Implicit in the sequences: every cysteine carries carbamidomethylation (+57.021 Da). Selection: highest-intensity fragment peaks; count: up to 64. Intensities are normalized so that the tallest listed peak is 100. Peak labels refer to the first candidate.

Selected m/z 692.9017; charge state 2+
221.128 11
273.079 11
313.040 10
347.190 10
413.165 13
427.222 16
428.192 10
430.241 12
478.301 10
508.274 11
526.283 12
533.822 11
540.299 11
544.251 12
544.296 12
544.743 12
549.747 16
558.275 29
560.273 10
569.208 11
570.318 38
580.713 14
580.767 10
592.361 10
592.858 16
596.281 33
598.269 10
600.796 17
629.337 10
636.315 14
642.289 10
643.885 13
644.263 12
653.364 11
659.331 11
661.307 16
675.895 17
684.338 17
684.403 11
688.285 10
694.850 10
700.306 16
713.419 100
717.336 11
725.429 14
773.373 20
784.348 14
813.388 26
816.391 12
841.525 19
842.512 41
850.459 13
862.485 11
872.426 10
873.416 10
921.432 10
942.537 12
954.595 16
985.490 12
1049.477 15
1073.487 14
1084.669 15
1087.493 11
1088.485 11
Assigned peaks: 526.283 [b5-H2O]; 533.822 [y9-NH3^2]; 540.299 [b10-H2O^2]; 544.296 [b5]; 684.403 [p-NH3^2]; 713.419 [y6]; 841.525 [y7]; 954.595 [y8]
Possible identities:
1) TTVELKPSIQLR | tentative
Observed mass: 1383.789 Da

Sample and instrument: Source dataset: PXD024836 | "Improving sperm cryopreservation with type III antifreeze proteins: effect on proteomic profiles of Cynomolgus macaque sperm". Sample details: organism: Macaca fascicularis; material: sperm. The sample was digested using trypsin. Spectrometer: timsTOF Pro.